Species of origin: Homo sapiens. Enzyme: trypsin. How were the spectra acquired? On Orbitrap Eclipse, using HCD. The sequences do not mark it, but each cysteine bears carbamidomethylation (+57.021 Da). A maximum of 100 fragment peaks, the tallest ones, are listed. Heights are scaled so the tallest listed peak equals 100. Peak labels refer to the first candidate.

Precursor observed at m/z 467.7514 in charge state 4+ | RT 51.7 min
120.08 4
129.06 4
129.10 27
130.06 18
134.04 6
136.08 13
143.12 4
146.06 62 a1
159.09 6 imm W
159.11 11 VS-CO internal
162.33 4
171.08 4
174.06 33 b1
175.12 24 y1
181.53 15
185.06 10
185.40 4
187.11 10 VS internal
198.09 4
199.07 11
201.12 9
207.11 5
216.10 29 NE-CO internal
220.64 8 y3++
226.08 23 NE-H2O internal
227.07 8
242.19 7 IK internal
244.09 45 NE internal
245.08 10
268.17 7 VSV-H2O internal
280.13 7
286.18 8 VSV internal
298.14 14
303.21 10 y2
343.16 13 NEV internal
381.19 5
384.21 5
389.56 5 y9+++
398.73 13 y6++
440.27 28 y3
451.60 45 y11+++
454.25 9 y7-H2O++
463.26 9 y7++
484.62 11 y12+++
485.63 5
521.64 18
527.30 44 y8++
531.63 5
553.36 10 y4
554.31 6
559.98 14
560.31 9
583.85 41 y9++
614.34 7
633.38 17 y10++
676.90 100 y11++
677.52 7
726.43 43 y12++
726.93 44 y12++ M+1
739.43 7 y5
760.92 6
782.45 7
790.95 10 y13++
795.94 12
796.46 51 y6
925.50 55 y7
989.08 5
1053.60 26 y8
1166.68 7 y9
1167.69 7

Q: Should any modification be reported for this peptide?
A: Yes - acetylation on the N-terminus.

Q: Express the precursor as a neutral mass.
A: Subtract 1.00728 from the m/z and multiply the result by 4: 1866.976 Da.

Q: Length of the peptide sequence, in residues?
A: Length: 15 residues.

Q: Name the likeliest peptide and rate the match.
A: [Acetyl]-MNEVSVIKEGWLHKR
Conf.: very high, 99%

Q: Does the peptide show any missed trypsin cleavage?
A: missed=2; after K8 and K14.

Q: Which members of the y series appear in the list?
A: y1, y2, y3, y4, y5, y6, y7, y8, y9, y10, y11, y12 and y13.

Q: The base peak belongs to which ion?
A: The ion y11++ gives the peak at m/z 676.90; it corresponds to the last 11 residues (SVIKEGWLHKR), charge 2+.

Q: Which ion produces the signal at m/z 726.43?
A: mz=726.43; ion=y12++; description=the last 12 residues (VSVIKEGWLHKR), charge 2+